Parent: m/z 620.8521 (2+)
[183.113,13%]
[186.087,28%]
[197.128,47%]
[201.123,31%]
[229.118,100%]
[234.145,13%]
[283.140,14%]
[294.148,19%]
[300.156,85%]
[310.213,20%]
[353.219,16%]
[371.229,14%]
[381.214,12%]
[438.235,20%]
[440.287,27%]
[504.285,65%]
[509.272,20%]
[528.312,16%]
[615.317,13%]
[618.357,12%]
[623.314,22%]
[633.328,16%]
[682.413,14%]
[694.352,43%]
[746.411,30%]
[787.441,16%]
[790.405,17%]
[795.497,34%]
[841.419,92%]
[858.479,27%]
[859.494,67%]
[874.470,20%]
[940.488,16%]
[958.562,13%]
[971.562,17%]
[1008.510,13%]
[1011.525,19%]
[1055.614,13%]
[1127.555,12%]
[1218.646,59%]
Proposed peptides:
1) ANPVLLEPIM(+15.99)K [secure, 99%]
Calculated monoisotopic mass: 1239.6897 Da; Share of listed intensity explained: 34%; Backbone bonds with an ion: 7 of 10; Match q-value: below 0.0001; From protein: Elongation factor G (fusA-1, Q8KAG9); Protein's organism: Chlorobaculum tepidum; Neutral mass: 1239.690 Da
Explained peaks: 294.148 y2+ | 504.285 y4+ | 633.328 y5+ | 746.411 y6+ | 859.494 y7+ | 958.562 y8+ | 1055.614 y9+ | 528.312 y9++ | 186.087 b2+ | 283.140 b3+ | 440.287 y4-CH4SO+ | 615.317 y5-H2O+ | 682.413 y6-CH4SO+ | 795.497 y7-CH4SO+ | 310.213 PVL internal
Probable co-eluting peptide: LDAVFANAGFSK (2+), giving 229.118 b2+ | 234.145 y2+ | 300.156 b3+ | 381.214 y3+ | 438.235 y4+ | 509.272 y5+ | 623.314 y6+ | 694.352 y7+ | 841.419 y8+ | 940.488 y9+ | 1011.525 y10+

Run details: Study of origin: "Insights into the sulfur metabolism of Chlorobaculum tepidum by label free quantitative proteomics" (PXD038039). Source organism: Chlorobaculum tepidum TLS. Recorded for this sample: material: whole cell lysate; time: 40 hours post incubation. The peptides result from digestion with trypsin. The data were collected using HCD fragmentation.